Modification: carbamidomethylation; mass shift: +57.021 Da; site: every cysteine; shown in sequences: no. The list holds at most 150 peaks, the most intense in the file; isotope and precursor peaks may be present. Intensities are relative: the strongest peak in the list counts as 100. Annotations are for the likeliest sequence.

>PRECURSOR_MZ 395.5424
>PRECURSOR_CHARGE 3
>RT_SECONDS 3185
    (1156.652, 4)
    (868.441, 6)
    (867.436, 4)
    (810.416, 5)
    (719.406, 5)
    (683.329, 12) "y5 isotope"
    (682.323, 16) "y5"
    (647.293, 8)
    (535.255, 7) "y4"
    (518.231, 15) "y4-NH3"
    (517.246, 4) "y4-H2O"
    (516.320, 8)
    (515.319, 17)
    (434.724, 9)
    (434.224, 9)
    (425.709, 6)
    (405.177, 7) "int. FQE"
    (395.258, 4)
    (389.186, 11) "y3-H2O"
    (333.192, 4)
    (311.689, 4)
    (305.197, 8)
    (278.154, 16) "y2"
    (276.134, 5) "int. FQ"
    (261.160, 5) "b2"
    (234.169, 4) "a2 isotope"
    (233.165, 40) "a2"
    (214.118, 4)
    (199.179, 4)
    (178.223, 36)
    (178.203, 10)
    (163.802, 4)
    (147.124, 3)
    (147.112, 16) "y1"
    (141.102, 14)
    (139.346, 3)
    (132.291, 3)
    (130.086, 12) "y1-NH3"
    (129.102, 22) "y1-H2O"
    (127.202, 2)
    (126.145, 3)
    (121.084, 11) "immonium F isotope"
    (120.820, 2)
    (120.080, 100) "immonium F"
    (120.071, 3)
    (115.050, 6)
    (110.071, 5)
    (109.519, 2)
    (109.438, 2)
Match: FIK[+114.0429]FQEMK
How sure: 0.99
Also possible: none found
Modifications: a diglycine remnant of ubiquitin on K3 | Error: -0.5 ppm | Matched intensity: 60% | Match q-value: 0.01 | Protein match: DNA replication licensing factor MCM7 (MCM7, P33993) | Protein's organism: Homo sapiens | Stretches of unproven order: F1-I2, Q5-E6

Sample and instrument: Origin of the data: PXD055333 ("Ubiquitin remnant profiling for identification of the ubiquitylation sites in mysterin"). Sample origin: Homo sapiens. Experimental condition: strain: HEK293T; material: cells; extract: K-ε-GG ubiquitin remnant peptide enrichment. Digestion enzyme: trypsin. These are HCD spectra acquired on Orbitrap Fusion Lumos.